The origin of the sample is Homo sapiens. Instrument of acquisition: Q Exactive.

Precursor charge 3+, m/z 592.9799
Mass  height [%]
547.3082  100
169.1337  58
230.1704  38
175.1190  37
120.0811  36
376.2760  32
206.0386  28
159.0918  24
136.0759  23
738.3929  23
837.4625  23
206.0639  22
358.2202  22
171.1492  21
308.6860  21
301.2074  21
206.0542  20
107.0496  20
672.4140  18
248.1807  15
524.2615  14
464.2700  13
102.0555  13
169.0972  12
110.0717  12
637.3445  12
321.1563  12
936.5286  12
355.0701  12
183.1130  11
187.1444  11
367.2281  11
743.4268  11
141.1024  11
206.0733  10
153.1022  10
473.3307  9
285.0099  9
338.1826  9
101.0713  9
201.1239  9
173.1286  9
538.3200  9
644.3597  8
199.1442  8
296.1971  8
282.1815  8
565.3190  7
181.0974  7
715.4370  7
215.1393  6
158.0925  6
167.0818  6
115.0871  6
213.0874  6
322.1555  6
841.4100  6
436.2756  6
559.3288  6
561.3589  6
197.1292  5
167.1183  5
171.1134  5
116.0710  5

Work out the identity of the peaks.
{"175.1190": "y1", "338.1826": "y2", "524.2615": "y3", "637.3445": "y4", "738.3929": "y5", "837.4625": "y6", "936.5286": "y7", "301.2074": "b1", "464.2700": "b2", "841.4100": "b5", "158.0925": "y1-NH3", "321.1563": "y2-NH3", "547.3082": "b3-H3PO4", "644.3597": "b4-H3PO4", "743.4268": "b5-H3PO4", "436.2756": "a2", "296.1971": "int. PVV", "136.0759": "imm(Y)", "159.0918": "imm(W)", "230.1704": "tag ion"}

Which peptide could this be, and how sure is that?
[+229.1629]-AYT[+79.9663]PVVVTLWYR [99%]

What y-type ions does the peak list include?
y1, y2, y3, y4, y5, y6 and y7.

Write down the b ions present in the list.
b1, b2 and b5.

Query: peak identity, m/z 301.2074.
That's b1 at m/z 301.2074, in other words the first residue (A), charge 1+.

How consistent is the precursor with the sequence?
From the calculated m/z, 592.9811, an error of -2.0 ppm follows.